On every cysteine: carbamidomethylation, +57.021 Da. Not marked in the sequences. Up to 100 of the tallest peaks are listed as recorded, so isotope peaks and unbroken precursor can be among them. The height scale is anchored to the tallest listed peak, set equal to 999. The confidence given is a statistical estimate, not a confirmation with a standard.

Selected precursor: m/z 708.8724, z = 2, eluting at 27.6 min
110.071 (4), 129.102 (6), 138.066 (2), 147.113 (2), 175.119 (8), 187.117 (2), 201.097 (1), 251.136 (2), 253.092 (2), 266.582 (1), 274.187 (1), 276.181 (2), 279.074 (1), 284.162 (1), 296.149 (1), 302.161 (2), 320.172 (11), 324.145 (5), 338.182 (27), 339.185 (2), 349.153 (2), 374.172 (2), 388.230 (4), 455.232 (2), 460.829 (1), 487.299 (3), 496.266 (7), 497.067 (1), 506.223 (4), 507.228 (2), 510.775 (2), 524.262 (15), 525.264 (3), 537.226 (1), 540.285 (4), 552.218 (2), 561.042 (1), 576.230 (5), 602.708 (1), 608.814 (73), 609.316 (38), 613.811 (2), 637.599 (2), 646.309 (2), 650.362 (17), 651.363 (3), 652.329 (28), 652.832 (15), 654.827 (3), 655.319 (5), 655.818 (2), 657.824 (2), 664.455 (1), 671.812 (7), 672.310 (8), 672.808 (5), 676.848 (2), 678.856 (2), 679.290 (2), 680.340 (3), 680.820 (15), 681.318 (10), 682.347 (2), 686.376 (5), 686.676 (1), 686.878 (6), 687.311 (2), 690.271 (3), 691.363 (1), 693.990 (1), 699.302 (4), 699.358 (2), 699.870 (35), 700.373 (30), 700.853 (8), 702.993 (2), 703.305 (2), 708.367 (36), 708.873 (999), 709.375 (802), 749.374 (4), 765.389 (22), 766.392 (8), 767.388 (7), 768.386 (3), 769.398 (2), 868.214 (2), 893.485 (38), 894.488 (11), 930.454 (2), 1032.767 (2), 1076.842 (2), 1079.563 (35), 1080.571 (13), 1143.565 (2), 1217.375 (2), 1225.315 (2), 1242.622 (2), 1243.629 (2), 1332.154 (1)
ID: ISHWKDYVNVR
Probability correct: 0.99
Alternative assignments: none close
PTMs: none | Calculated mass: 1415.7310 Da | Share of listed intensity explained: 91% | Backbone bonds with an ion: 10 of 10 | Neutral mass: 1415.730 Da | Residues whose order the peaks leave open: none
What each peak is: 110.071 = Imm-H; 175.119 = y(1); 274.187 = y(2); 296.149 = int(HW-CO); 320.172 = b(3)-H2O; 324.145 = int(HW); 338.182 = b(3); 339.185 = b(3) iso1; 388.230 = y(3); 487.299 = y(4); 496.266 = a(4); 524.262 = b(4); 525.264 = b(4) iso1; 540.285 = y(8)++; 608.814 = y(9)++; 609.316 = y(9)++ iso1; 650.362 = y(5); 651.363 = y(5) iso1; 652.329 = y(10)++; 652.832 = y(10)++ iso1; 699.870 = p-H2O++; 700.373 = p-H2O++ iso1; 708.873 = p++; 709.375 = p++ iso1; 749.374 = b(6)-H2O; 765.389 = y(6); 766.392 = y(6) iso1; 893.485 = y(7); 894.488 = y(7) iso1; 930.454 = b(7); 1079.563 = y(8); 1080.571 = y(8) iso1; 1143.565 = b(9); 1242.622 = b(10); 1243.629 = b(10) iso1

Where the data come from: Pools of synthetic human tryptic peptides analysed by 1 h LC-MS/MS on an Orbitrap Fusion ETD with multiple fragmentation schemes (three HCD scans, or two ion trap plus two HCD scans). The method of fragmentation was HCD. Source: synthetic peptides.